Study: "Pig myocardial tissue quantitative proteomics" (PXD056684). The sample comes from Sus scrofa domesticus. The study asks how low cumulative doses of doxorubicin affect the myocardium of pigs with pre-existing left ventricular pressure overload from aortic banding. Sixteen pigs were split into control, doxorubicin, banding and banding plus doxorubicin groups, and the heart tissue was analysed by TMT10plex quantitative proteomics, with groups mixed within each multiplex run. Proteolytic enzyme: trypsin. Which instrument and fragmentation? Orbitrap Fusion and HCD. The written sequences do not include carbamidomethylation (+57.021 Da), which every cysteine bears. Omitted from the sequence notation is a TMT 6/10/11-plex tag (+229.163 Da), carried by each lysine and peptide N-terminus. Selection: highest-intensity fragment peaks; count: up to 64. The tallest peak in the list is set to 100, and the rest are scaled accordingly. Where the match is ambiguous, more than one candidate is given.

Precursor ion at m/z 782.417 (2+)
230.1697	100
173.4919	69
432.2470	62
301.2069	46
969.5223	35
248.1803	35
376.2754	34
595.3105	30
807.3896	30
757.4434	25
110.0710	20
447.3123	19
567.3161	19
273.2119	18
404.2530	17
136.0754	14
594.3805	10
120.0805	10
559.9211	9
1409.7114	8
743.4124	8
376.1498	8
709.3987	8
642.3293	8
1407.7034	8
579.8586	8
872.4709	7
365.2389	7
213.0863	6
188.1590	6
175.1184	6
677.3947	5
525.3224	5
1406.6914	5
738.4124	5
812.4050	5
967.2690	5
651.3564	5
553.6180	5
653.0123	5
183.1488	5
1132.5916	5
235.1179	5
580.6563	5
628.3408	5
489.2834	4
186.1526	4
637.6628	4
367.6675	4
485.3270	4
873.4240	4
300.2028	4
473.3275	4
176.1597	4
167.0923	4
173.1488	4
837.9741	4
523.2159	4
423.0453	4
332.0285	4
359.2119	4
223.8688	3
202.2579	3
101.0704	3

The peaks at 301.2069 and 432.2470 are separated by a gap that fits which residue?
Measured gap 131.0401 versus residue mass 131.0405: a match to methionine (M).

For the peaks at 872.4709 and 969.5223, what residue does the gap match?
The gap is 97.0514, which matches proline (P), residue mass 97.0528.

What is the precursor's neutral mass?
1562.819 Da = 2 × (m/z − 1.00728).

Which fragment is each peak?
y(1) (376.2754) | y(2) (447.3123) | y(3) (594.3805) | y(4) (757.4434) | y(5) (872.4709) | y(6) (969.5223) | y(7) (1132.5916) | b(1) (301.2069) | b(2) (432.2470) | b(3) (595.3105) | b(5) (807.3896) | a(1) (273.2119) | a(2) (404.2530) | a(3) (567.3161) | internal PD (213.0863) | internal YPD (376.1498) | internal PDYF (523.2159) | Imm-F (120.0805) | Imm-Y (136.0754) | tag ion (230.1697)

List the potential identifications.
AMYPDYFAK
Reliability: 0.99
Also possible: nothing close